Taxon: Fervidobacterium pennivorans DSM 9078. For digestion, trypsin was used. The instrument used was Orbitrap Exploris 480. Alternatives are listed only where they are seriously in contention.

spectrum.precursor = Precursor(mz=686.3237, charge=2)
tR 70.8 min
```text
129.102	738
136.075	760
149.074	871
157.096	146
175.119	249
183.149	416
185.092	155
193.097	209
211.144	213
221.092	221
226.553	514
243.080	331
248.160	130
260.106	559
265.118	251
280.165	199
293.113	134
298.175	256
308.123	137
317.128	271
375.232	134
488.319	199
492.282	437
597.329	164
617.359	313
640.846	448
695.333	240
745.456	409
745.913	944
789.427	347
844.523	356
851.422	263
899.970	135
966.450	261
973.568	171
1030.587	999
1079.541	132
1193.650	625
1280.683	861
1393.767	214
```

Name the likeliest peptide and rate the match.
EYLDGVYDLER (secure, 99%)

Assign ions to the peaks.
136.075 Imm-Y; 175.119 y1; 265.118 a2; 293.113 b2; 695.333 y5; 851.422 y7; 966.450 y8; 1079.541 y9
Another precursor seems to contribute: MQGYSPLSYGEVKEIVTR, 3+, precursor 686.35. Ions: 260.106 b2; 317.128 b3; 375.232 y3; 488.319 y4; 617.359 y5; 745.456 y6; 844.523 y7; 973.568 y8; 1030.587 y9; 1193.650 y10; 1280.683 y11; 1393.767 y12